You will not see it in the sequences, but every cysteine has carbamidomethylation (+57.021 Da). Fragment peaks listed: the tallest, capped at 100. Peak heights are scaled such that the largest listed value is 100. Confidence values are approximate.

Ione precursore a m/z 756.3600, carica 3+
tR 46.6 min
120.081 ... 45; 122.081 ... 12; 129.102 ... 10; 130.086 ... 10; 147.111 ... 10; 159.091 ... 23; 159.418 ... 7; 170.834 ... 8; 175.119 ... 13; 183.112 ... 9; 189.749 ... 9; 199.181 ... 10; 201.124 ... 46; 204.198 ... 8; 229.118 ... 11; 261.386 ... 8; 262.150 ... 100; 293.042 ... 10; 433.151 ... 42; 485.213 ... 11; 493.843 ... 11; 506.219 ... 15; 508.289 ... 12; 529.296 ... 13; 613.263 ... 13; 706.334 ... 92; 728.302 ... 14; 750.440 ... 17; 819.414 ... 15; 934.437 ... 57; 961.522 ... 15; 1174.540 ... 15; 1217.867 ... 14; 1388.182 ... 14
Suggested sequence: EVFGSSLPSNWQDISLEDSR as its M+1 isotope
Assignment confidence: 0.90
Mods: none
Theoretical neutral mass: 2265.0550 Da
Cleavages seen: 7 of 19
Organism: Homo sapiens
Neutral mass: 2266.058 Da (M+1 peak)
Peak labels:
- y2+, 262.150
- y6+, 706.334
- y8+, 934.437
- a2+, 201.124
- immonium F, 120.081
- immonium W, 159.091
- y7+, 819.414
- y4+, 506.219
- internal PSNWQD, 728.302
- y1+, 175.119
- b2+, 229.118
- internal PSNW, 485.213

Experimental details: The sample originates from Homo sapiens. Proteolysis: trypsin. MS2 fragmentation method: HCD.